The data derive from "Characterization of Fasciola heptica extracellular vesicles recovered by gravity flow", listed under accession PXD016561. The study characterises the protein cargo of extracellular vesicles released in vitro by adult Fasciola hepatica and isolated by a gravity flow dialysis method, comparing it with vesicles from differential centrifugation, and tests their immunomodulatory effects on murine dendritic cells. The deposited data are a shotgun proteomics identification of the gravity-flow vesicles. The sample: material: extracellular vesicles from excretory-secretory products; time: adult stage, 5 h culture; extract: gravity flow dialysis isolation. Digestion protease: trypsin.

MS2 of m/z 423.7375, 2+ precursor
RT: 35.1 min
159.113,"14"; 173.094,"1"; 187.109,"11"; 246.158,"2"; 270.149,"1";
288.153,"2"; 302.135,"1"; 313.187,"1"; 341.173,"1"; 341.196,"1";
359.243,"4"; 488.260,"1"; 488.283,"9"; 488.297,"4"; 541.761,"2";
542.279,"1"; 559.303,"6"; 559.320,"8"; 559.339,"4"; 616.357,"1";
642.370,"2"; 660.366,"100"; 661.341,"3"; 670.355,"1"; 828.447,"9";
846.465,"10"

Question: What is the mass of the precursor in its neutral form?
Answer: (m/z − 1.00728) × 2 = 845.460 Da.

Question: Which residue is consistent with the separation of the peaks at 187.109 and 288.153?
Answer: Gap of 101.044 observed, consistent with residue mass 101.048 for threonine (T).

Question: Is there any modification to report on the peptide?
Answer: No, none.

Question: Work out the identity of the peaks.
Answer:
- 246.158: y2 +AR
- 359.243: y3 +I
- 488.283: y4 +E
- 559.320: y5 +A
- 660.366: y6 +T
- 187.109: b2 +SV
- 288.153: b3 +T
- 270.149: b3-H2O
- 159.113: a2
- 846.465: precursor
- 173.094: TA internal
- 302.135: TAE internal

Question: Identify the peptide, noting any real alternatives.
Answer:
1. SVTAEIAR, 99%

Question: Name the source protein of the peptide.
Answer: Retinol dehydrogenase 12 (D915_007734, A0A4E0RYM6), residues 49 to 56.